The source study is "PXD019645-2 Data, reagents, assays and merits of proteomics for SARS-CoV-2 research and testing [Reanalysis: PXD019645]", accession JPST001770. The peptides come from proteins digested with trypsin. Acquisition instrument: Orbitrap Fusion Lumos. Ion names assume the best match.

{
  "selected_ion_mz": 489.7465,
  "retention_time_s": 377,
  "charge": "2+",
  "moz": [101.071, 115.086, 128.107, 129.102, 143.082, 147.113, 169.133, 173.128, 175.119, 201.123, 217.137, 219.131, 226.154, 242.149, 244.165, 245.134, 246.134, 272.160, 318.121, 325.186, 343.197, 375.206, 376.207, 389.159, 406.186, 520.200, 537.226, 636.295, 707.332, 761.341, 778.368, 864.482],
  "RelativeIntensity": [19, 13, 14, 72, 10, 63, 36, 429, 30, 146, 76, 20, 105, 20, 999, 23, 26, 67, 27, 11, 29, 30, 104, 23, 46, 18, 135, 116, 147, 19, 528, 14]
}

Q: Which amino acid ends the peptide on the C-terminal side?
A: Arginine, i.e. R.

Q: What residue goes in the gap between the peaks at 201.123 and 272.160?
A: The match is alanine (A): gap 71.037, residue mass 71.037.

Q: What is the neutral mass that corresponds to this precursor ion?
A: Take the m/z, subtract 1.00728, multiply what remains by 2, and you get 977.478 Da.

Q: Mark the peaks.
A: y1 +R (175.119), y3 +AC(cam) (406.186), y4 +M (537.226), y5 +V (636.295), y6 +A (707.332), y7 +A (778.368), b2 +TV (201.123), b3 +A (272.160), b4 +A (343.197), y2-NH3 (318.121), y3-NH3 (389.159), y4-NH3 (520.200), y7-NH3 (761.341), b4-H2O (325.186), a2 (173.128), a3 (244.165), internal AA-CO (115.086), internal AA (143.082), internal VAA (242.149)

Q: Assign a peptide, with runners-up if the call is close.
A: TVAAVMAC(cam)R (confidence 0.99)